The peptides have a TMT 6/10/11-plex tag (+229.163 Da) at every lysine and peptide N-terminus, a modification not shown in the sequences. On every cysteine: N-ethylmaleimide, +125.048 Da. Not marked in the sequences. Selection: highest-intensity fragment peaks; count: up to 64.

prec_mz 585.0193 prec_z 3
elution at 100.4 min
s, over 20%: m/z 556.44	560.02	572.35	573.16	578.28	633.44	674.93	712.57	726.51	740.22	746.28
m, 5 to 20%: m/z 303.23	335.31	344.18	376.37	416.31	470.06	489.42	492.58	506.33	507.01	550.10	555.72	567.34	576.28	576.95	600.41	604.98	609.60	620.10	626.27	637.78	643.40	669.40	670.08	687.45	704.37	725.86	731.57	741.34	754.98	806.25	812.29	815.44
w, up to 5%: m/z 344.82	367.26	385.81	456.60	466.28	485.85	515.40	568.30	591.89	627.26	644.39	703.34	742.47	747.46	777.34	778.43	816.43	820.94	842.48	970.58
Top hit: IGLNMGPVVAGVIGAR
Est. probability: 90%
Mods: only the fixed ones; Molecular formula: C75[13C]4H138N21[15N]O20S; Precursor mass error: +4.4 ppm; Matched intensity: 13%; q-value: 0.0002
Peak assignments:
572.35: y6
669.40: b12 2+
620.10: b11 2+
506.33: b8 2+
303.23: y3
470.06: y10 2+
643.40: y7
815.44: b6
416.31: y4
644.39: y7 M+1
515.40: y5

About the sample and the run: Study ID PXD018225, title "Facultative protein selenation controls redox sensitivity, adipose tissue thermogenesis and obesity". Source organism: Mus musculus. Tissue homogenized with TCEP and iodoacetamide or NEM alkylation, LysC/trypsin digestion, C18 SPE; nanoLC C18 180 min gradient, data-dependent MS/MS on Orbitrap (Fusion/Velos), some experiments with TMT SPS-MS3 quantitation. Peptides were produced with trypsin as the protease. Peptides were fragmented with CID and the spectra were recorded on LTQ Orbitrap Velos. Low-resolution MS/MS; allow 0.5 m/z on fragment masses.